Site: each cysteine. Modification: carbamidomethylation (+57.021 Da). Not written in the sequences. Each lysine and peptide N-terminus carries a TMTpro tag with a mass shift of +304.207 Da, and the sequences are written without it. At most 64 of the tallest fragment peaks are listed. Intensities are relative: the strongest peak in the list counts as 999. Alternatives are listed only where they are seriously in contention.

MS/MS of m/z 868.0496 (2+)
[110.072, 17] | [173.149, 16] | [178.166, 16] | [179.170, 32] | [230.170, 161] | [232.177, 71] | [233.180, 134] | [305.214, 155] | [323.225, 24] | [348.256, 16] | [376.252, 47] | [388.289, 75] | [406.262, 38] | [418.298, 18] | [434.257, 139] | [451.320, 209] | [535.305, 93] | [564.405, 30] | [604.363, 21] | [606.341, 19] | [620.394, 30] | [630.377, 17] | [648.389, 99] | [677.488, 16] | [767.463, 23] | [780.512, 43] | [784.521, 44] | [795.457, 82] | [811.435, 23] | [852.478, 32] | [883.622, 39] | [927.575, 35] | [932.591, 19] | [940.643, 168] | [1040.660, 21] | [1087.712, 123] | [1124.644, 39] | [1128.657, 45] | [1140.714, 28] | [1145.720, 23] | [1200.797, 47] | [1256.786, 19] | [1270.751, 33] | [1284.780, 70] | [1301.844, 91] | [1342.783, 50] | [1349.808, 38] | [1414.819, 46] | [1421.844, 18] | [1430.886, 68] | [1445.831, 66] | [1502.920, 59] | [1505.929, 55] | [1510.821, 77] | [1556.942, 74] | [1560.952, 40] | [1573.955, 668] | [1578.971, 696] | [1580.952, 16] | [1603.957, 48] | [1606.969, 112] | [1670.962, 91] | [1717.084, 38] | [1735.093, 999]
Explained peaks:
451.32 → y1 +K
883.62 → y2 +K
940.64 → y3 +G
1087.71 → y4 +F
1200.80 → y5 +L
1301.84 → y6 +T
434.26 → b1 +E
535.31 → b2 +T
648.39 → b3 +L
795.46 → b4 +F
852.48 → b5 +G
1284.78 → b6 +K
630.38 → b3-18
406.26 → a1
620.39 → a3
767.46 → a4
1256.79 → a6
1735.09 → parent
305.21 → intact tag
Proposed sequence: ETLFGKK
Estimated confidence: almost certain, 99%
Bond coverage: 6 of 6 | Source protein: Four and a half LIM domains protein 2 (FHL2, A0A9F2R1F9) | Protein positions: 12-18 | Observed mass: 1734.085 Da | Residues the ladder does not order: none

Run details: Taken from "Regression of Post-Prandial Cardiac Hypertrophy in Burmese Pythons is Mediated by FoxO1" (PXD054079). The specimen is from Python bivittatus. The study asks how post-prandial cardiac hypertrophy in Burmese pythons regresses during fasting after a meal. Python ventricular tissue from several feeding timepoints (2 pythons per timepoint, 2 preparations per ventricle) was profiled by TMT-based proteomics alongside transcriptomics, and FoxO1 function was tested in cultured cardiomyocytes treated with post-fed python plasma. The sample: material: heart ventricle tissue; mixed: pooled feeding timepoints (TMT multiplex). Protease: trypsin. Data acquired on Q Exactive HF-X. Processing: isotope clusters collapsed and converted to charge 1; other peaks left as measured.